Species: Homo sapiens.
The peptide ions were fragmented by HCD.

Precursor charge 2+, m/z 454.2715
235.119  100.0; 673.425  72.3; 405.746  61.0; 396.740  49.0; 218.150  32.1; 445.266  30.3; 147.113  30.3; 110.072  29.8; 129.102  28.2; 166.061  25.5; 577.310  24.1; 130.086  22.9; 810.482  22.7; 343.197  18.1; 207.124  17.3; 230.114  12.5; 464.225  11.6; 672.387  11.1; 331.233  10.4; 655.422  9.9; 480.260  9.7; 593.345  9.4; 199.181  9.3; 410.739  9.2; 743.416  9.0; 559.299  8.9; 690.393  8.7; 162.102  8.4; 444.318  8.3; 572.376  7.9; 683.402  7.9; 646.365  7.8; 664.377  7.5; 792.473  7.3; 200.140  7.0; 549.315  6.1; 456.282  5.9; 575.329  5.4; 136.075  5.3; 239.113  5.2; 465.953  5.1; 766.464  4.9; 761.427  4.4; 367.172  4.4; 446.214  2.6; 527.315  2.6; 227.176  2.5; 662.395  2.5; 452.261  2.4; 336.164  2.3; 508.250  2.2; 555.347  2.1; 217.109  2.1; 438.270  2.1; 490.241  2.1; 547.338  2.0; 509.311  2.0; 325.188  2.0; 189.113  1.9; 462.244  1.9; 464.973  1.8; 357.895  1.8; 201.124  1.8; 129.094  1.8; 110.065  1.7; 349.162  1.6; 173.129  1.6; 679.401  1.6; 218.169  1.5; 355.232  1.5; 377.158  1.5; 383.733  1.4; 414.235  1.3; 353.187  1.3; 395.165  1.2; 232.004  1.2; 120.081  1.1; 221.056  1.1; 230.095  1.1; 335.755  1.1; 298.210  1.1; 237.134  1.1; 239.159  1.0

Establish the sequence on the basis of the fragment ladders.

The precursor ion (m/z 454.2715, charge 2+) has a neutral mass of 906.528 Da.

y ions: C-terminus first, starting mass water plus a proton (19.018):
y1 147.113: +128.095 = K
y2 218.150: +71.037 = A
y3 331.233: +113.083 = L/I
y4 444.318: +113.085 = L/I
y5 572.376: +128.058 = Q
y6 673.425: +101.049 = T
y7 810.482: +137.057 = H
Beyond the last y ion, up to the whole peptide (MH+): 97.05 = P

The b ions, taken from the N-terminus, build up from a proton (1.007):
b2 235.119: +234.112 = a gap (could be A + Y, or F + S, or H + P, in either order)
b3 336.164: +101.045 = T
b4 464.225: +128.061 = Q
b5 577.310: +113.085 = L/I
b6 690.393: +113.083 = L/I
b7 761.427: +71.034 = A
Step from the last b ion to MH+ less water: 128.10 = K

Match = PHTQLLAK, mass (calc.) = 906.529 Da. The mass differences alone cannot distinguish L from I.

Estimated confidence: 99%
Explained peaks: [(235.119, "b2"), (673.425, "y6"), (405.746, "y7^2+"), (396.740, "y7-H2O^2+"), (218.150, "y2"), (445.266, "precursor-H2O^2+"), (147.113, "y1"), (110.072, "imm. H"), (129.102, "y1-H2O"), (577.310, "b5"), (130.086, "y1-NH3"), (810.482, "y7"), (343.197, "internal-TQL"), (207.124, "a2"), (230.114, "internal-TQ"), (464.225, "b4"), (672.387, "b6-H2O"), (331.233, "y3"), (199.181, "internal-LL-CO"), (743.416, "b7-H2O"), (559.299, "b5-H2O"), (690.393, "b6"), (444.318, "y4"), (572.376, "y5"), (792.473, "y7-H2O"), (200.140, "y2-H2O"), (549.315, "a5"), (456.282, "internal-TQLL"), (239.113, "internal-HT"), (761.427, "b7"), (367.172, "internal-HTQ"), (446.214, "b4-H2O"), (227.176, "internal-LL"), (662.395, "a6"), (336.164, "b3"), (555.347, "y5-NH3"), (217.109, "b2-H2O"), (325.188, "internal-TQL-H2O"), (201.124, "y2-NH3"), (349.162, "internal-HTQ-H2O"), (355.232, "internal-QLL"), (298.210, "internal-LLA")]